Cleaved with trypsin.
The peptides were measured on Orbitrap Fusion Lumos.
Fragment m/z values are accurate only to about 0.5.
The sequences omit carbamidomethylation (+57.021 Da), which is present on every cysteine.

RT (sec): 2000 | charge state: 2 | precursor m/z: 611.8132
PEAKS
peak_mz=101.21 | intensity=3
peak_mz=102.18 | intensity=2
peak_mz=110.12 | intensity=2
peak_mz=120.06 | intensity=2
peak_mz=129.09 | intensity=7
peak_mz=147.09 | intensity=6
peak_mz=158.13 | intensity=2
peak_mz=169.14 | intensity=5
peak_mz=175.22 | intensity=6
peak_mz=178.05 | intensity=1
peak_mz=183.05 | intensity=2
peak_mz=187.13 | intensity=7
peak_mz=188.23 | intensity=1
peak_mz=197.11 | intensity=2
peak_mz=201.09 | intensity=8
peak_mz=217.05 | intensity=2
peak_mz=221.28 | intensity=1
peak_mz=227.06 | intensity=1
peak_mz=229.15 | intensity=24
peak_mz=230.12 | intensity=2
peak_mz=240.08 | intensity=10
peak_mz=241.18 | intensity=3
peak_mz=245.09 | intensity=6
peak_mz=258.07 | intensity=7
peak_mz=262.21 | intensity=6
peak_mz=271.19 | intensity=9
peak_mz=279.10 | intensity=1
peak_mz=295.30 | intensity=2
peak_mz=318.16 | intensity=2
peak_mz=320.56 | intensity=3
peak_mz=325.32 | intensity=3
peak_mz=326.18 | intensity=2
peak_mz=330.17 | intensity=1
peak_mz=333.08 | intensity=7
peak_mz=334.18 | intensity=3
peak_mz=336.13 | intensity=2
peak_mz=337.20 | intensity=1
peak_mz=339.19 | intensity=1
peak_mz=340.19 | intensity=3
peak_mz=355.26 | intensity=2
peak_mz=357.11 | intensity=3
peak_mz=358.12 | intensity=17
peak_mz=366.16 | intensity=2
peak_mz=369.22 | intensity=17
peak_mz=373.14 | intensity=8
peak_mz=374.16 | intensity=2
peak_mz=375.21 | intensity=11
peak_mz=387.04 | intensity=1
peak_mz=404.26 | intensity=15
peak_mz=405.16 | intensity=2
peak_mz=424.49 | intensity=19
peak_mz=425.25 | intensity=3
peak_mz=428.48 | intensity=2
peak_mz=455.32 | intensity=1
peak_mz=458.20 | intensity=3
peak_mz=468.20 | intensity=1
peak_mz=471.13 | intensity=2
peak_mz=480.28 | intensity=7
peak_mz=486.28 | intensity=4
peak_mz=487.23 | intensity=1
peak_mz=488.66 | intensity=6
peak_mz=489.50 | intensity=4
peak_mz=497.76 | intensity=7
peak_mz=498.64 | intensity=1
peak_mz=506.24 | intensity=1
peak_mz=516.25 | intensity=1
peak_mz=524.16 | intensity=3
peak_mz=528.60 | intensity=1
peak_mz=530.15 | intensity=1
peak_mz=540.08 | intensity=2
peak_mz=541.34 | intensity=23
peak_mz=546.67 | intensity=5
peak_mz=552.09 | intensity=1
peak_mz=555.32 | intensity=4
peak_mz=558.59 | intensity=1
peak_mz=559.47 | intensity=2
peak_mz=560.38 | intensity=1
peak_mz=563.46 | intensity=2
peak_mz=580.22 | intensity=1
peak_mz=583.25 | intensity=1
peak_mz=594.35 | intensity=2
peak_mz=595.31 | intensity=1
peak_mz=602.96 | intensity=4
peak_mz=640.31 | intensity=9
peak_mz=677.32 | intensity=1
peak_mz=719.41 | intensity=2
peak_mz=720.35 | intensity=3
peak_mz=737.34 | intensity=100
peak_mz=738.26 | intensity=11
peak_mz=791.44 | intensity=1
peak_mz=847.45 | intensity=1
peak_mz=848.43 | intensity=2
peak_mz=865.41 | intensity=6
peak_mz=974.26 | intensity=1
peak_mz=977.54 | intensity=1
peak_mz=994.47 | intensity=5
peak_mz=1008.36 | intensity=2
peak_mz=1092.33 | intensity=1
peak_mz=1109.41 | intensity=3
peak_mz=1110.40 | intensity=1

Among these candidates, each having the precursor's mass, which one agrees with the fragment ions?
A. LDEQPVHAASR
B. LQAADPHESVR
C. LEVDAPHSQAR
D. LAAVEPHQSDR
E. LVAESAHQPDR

LDEQPVHAASR, candidate A.

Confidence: 99%
Fragment assignments: 737.34 y7, 229.15 b2, 541.34 y5, 424.49 y8-18(2+), 358.12 b3, 369.22 y7(2+), 404.26 y4, 738.26 y7 isotope, 271.19 y5(2+), 640.31 y6, 201.09 a2, 497.76 y9(2+), 333.08 y3, 245.09 y2-17, 865.41 y8, 262.21 y2, 175.22 y1, 994.47 y9, 486.28 b4, 602.96 precursor-18(2+), 720.35 y7-17, 340.19 b3-18, 458.20 a4, 1109.41 y10, 524.16 y5-17, 110.12 Imm-H, 848.43 y8-17, 405.16 y4 isotope, 487.23 b4 isotope, 1110.40 y10 isotope